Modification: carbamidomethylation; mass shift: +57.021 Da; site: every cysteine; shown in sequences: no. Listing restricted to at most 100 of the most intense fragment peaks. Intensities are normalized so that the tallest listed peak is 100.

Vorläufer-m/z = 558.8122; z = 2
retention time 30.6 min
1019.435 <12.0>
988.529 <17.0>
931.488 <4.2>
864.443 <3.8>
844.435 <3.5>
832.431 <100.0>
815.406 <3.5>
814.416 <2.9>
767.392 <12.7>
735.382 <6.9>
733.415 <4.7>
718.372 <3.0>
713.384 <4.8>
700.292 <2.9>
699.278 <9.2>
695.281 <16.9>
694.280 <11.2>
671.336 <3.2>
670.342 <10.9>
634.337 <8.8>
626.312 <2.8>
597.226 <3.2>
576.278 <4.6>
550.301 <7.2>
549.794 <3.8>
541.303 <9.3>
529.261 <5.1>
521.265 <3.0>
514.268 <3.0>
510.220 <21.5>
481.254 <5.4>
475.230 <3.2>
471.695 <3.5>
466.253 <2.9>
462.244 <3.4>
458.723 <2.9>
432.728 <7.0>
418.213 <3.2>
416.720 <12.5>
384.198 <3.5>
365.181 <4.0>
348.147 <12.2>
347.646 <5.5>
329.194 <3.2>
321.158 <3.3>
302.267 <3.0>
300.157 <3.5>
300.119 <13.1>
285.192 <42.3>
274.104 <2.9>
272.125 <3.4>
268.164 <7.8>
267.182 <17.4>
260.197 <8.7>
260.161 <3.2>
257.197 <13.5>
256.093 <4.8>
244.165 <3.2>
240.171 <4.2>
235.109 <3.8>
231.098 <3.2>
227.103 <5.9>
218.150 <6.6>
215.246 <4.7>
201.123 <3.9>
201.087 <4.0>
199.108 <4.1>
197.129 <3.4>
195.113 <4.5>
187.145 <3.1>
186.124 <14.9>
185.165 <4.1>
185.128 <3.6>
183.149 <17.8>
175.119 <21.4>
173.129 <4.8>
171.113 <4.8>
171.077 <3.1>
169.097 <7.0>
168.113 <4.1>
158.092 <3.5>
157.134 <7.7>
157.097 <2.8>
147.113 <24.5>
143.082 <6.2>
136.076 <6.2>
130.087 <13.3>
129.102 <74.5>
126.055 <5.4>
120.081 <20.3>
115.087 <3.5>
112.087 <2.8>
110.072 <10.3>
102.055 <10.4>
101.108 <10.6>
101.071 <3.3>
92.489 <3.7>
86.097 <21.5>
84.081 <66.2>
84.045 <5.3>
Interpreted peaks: 175.119 (y1), 462.244 (y3), 634.337 (y5), 735.382 (y6), 832.431 (y7), 416.720 (y7++), 931.488 (y8), 466.253 (y8++), 988.529 (y9), 186.124 (b2), 285.192 (b3), 158.092 (y1-NH3), 814.416 (y7-H2O), 815.406 (y7-NH3), 168.113 (b2-H2O), 169.097 (b2-NH3), 267.182 (b3-H2O), 268.164 (b3-NH3), 101.108 (a1), 257.197 (a3), 550.301 (precursor-NH3++), 300.157 (int(PTT)), 84.081 (imm(K-NH3)), 112.087 (imm(R-NH3))
Candidate: KGVPTTAWTR [99%]
Modified residues: none
Elemental formula: C50H81N15O14
Calculated mass: 1115.6087 Da
Bonds covered: 7 of 9
Source protein: Glycerol-3-phosphate dehydrogenase [NAD(+)] (GPD, D7FY39)
Position in protein: 30-39
Observed mass: 1115.610 Da

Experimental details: Species sampled: Ectocarpus siliculosus. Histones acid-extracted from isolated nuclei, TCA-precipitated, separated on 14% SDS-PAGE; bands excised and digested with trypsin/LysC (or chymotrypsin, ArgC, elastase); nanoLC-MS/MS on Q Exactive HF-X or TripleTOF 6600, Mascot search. The sample: strain: Ec32; material: histones from isolated nuclei; extract: acid-extracted histones, SDS-PAGE gel band, protease digest. The digestion used trypsin. Instrument: Q Exactive HF-X, HCD.